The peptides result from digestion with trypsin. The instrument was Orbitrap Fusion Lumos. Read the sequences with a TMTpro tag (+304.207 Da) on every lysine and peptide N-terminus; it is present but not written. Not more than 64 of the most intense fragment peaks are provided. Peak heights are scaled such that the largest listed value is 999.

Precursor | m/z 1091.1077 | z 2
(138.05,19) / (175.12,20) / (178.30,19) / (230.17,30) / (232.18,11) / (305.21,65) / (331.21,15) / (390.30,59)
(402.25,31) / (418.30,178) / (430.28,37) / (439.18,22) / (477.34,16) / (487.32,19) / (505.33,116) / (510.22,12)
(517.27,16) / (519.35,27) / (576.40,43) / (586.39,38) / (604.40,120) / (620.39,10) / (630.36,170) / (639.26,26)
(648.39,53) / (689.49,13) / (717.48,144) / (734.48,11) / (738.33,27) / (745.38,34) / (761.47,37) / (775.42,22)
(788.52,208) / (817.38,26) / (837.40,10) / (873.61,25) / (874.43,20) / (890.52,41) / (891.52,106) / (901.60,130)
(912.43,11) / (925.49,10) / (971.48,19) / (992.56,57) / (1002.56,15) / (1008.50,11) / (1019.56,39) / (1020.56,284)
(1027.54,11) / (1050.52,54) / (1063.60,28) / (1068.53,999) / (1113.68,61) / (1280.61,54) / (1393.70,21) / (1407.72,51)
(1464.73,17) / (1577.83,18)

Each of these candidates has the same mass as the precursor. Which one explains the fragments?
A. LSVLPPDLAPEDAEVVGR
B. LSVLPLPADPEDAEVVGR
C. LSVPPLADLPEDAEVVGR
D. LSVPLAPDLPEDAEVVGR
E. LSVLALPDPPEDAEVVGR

The answer is E.

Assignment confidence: almost certain
Assignments: {"175.12": "y1", "305.21": "cleaved tag", "331.21": "y3", "390.30": "a1", "418.30": "b1", "430.28": "y4", "439.18": "internal-DPPE", "477.34": "a2", "487.32": "b2-H2O", "505.33": "b2", "510.22": "internal-PPEDA", "576.40": "a3", "586.39": "b3-H2O", "604.40": "b3", "630.36": "y6", "639.26": "internal-PPEDAE", "689.49": "a4", "717.48": "b4", "745.38": "y7", "788.52": "b5", "873.61": "a6", "874.43": "y8", "901.60": "b6", "971.48": "y9", "1050.52": "y10-H2O", "1068.53": "y10", "1113.68": "b8", "1280.61": "y12", "1393.70": "y13", "1464.73": "y14"}